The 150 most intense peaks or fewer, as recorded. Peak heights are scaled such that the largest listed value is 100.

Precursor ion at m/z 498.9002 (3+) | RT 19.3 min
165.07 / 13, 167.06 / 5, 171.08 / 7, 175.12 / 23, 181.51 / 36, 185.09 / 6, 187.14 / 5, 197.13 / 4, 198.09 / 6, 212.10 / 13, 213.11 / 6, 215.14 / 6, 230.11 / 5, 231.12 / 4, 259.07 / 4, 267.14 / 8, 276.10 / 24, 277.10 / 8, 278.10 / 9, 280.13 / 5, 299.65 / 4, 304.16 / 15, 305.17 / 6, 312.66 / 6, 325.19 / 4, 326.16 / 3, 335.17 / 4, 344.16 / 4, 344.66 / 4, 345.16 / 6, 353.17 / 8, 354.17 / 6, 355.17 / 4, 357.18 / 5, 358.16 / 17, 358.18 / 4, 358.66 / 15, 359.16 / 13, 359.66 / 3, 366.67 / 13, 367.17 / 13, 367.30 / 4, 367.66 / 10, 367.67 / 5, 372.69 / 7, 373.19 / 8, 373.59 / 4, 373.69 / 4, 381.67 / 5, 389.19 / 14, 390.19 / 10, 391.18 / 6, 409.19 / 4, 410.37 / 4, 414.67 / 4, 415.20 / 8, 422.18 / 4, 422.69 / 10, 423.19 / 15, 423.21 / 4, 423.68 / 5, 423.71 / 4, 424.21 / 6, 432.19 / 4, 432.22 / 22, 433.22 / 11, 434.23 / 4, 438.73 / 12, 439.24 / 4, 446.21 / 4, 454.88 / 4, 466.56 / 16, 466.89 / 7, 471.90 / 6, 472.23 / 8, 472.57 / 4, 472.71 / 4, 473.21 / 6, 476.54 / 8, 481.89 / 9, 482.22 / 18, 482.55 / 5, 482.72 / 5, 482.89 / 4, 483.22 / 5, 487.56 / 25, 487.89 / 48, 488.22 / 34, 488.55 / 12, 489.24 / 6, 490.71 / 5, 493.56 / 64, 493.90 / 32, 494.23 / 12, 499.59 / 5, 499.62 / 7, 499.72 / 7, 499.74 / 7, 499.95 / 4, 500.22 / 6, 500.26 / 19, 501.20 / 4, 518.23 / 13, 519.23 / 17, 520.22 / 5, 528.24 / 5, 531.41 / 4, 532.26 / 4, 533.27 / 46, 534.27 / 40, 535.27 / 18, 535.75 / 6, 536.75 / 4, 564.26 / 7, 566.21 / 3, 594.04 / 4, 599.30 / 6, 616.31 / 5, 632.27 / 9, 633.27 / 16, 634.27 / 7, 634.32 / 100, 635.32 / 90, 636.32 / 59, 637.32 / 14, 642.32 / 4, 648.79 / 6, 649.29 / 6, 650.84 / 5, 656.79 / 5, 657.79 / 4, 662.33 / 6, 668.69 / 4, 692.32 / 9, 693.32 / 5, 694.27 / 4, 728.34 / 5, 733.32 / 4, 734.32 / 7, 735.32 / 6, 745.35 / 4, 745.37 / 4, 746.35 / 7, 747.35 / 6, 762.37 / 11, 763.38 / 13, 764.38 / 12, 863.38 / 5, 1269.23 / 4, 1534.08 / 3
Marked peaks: 175.12: y1 +R, 304.16: y2 +E, 432.22: y3 +Q, 533.27: y4 +T, 267.14: y4^2, 634.32: y5 +T, 762.37: y6 +Q, 276.10: b2 +M[Oxidation]Q, 389.19: b3 +L, 518.23: b4 +E, 632.27: b5 +N, 733.32: b6 +T, 415.20: y3-NH3, 616.31: y5-H2O, 745.35: y6-NH3, 372.69: y6-H2O^2, 423.21: y7-H2O^2, 212.10: b2-CH4SO, 259.07: b2-NH3, 325.19: b3-CH4SO, 501.20: b4-NH3, 357.18: int(LEN), 359.16: int(TQE), 277.10: b2 isotope, 305.17: y2 isotope, 433.22: y3 isotope, 434.23: y3 2nd isotope
Best hit: M[Oxidation]QLENTQTTQER
Chance of being right: 99%
Mods: oxidation on M1
Chemical formula: C58H99N19O25S
Monoisotopic mass: 1493.6780 Da
Error: +0.5 ppm
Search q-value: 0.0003
Source protein: Intraflagellar transport protein 74 (IFT74, Q6RCE1)
Residues: 476-487
Order not fixed by the main ion series: M1-Q2

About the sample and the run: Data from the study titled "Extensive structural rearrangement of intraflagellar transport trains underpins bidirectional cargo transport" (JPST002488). Biological source: Chlamydomonas reinhardtii. Recorded for this sample: strain: CC-4422 (dhc1b-3, mt+); genotype: dhc1b-3 temperature-sensitive dynein-2 heavy chain mutant; material: cilia; treatment: 34 °C for 10 hours, in situ DSSO cross-linking; medium: Tris-acetate-phosphate (TAP); extract: DSSO cross-linked peptides, size exclusion chromatography fraction; fraction: SEC B12. Digestion: trypsin. The peptides were measured on Orbitrap Eclipse.